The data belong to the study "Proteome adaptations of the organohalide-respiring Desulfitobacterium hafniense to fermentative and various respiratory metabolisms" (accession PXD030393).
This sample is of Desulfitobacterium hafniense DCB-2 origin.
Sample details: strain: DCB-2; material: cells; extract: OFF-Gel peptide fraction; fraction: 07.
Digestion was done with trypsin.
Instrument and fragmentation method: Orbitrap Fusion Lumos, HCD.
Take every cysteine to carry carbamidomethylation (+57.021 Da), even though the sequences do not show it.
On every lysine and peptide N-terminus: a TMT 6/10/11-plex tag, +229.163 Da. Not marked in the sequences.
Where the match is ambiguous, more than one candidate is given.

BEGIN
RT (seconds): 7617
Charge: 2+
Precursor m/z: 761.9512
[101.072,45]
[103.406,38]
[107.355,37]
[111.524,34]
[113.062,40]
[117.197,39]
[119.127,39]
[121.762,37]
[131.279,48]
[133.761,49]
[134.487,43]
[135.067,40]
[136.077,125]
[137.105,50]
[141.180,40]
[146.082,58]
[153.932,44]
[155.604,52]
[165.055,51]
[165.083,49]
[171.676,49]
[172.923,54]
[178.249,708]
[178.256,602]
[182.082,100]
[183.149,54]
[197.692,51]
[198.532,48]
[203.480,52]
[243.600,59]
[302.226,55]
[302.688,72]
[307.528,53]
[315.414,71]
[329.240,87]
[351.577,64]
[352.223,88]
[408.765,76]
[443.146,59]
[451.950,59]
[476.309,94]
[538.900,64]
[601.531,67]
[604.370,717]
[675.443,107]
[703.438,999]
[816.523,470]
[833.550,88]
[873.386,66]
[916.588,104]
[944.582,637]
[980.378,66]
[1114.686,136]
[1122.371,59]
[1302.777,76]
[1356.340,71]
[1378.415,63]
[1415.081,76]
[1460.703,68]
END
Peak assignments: 182.082 y1 +Y, 329.240 b1 +V, 476.309 b2 +F, 604.370 b3 +Q, 703.438 b4 +V, 816.523 b5 +L, 944.582 b6 +Q, 1114.686 b8 +LG, 675.443 a4, 916.588 a6, 101.072 Q immonium, 136.077 Y immonium
Candidate sequences:
1. VFQVLQLGVAGY (confidence 0.99)
Chemical formula: C70[13C]4H116N15[15N]O18
Error: +7.9 ppm
Matched intensity: 49%
Backbone bonds with an ion: 8 of 11
Protein match: Stage 0 sporulation protein A homolog (Dhaf_2789, B8FX94)
Location: 90-101
Taxon: Desulfitobacterium hafniense
Order not fixed by the main ion series: L7-G8, V9-G11